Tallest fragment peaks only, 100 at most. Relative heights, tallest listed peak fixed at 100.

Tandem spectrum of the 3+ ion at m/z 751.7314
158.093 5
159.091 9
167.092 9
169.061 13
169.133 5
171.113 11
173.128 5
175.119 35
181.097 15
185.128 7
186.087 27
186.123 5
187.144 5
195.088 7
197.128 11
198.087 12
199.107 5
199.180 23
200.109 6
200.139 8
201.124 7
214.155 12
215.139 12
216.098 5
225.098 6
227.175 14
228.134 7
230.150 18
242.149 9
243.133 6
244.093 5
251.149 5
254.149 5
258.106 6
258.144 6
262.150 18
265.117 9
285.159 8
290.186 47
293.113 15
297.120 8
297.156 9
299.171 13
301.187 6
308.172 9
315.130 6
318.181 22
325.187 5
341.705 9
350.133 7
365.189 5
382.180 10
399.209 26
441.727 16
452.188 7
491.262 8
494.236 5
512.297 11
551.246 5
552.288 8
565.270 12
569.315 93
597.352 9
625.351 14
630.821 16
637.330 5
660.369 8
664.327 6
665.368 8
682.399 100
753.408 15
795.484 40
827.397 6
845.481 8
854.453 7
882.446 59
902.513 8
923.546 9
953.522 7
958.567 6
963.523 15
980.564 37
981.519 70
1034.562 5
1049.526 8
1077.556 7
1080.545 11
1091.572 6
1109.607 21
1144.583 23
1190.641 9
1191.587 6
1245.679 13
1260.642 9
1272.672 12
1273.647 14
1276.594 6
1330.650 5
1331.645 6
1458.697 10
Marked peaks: y1+ +R = 175.119, y2+ +S = 262.150, y3+ +H = 399.209, y3++ = 200.109, y4+ +I = 512.297, y5+ +G = 569.315, y5++ = 285.159, y6+ +I = 682.399, y6++ = 341.705, y7+ +I = 795.484, y8+ +Q = 923.546, y9+ +G = 980.564, y10+ +E = 1109.607, y11+ +Y = 1272.672, b1+ +[Carbamidomethyl]-L = 171.113, b2+ +F = 318.181, b5+ +LGH = 625.351, b7+ +GA = 753.408, b8+ +E = 882.446, b8++ = 441.727, b9+ +V = 981.519, b9++ = 491.262, b10+ +Y = 1144.583, b12+ +EG = 1330.650, b13+ +Q = 1458.697, y1-NH3+ = 158.093, y3-NH3+ = 382.180, y5-NH3+ = 552.288, y6-NH3+ = 665.368, a2+ = 290.186, a5+ = 597.352, a8+ = 854.453, a9+ = 953.522, int GH-CO = 167.092, int GQ = 186.087, int GH = 195.088, int II-CO = 199.180, int QI-CO = 214.155, int HS = 225.098, int II = 227.175, int QI = 242.149, int IH = 251.149, int GAE = 258.106, int YE-CO = 265.117, int YE = 293.113, int EGQ-H2O = 297.120, int GQI = 299.171, int LGH = 308.172, int EGQ = 315.130, int YEG = 350.133, b12+ iso1 = 1331.645
Call: [Carbamidomethyl]-LFLGHGAEVYEGQIIGIHSR, probability 85%; alternatively another sequence or form, probability 15%
Modified residues: carbamidomethylation on the N-terminus | Molecular formula: C102H157N29O29 | Calculated mass: 2252.1702 Da | Mass error: +1.0 ppm | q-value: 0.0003 | Protein: Large ribosomal subunit assembly factor BipA (bipA, P0A3B3) | Neutral mass: 2252.172 Da

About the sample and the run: organism=Escherichia coli. Proteins were proteolysed with trypsin. Mass spectrometer: Q Exactive. Fragmentation method: HCD.